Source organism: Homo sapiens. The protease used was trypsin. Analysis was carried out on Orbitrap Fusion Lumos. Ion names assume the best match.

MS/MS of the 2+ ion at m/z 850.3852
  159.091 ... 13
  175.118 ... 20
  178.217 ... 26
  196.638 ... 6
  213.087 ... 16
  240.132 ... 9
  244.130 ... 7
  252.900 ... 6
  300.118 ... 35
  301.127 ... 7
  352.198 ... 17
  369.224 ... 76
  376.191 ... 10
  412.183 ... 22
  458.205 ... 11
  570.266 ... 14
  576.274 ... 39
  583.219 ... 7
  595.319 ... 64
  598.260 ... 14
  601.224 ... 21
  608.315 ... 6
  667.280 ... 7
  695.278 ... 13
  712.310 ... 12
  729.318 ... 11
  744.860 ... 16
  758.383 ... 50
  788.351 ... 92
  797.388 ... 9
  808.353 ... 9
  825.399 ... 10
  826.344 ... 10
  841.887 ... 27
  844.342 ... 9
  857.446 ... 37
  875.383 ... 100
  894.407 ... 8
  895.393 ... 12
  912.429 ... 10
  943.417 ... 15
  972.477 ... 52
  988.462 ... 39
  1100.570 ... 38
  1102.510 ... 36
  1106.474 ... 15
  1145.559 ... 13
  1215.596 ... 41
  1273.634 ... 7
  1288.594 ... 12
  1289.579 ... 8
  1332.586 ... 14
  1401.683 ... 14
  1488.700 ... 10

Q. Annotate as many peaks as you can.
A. 175.118: y1, 376.191: y3, 576.274: y5, 788.351: y7, 875.383: y8, 988.462: y9, 1102.510: y10, 1288.594: y11, 240.132: b2, 412.183: b4, 598.260: b5, 712.310: b6, 825.399: b7, 912.429: b8, 695.278: b6-NH3, 808.353: b7-NH3, 894.407: b8-H2O, 895.393: b8-NH3, 1106.474: b10-H2O, 570.266: a5, 797.388: a7, 841.887: parent-NH3^2+, 213.087: internal-PD, 300.118: internal-SPD, 301.127: internal-WN, 159.091: imm W

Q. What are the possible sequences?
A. (-17.03)-QKGDWNLSPDAENSR 0.99

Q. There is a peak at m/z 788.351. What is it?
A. Ion y7 is the peak at m/z 788.351: the last 7 residues (PDAENSR), charge 1+.

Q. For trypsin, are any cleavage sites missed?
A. 1, namely after K2.

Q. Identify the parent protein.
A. D-aspartate oxidase (DDO, Q99489), residues 238 to 252.